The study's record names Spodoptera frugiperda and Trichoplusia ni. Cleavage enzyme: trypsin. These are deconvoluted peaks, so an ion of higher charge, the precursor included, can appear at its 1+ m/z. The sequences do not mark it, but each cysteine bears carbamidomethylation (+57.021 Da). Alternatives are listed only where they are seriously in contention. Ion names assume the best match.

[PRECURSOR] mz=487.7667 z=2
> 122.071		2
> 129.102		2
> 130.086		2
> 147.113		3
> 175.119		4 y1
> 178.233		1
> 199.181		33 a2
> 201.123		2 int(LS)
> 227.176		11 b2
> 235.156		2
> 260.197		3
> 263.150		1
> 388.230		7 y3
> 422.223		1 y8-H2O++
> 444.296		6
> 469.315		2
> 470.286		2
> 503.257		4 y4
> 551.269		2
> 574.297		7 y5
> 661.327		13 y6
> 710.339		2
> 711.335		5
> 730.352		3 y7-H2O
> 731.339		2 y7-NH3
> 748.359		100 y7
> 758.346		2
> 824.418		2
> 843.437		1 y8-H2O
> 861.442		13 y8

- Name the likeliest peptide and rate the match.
  LLSSADNVR
Estimated confidence: 99%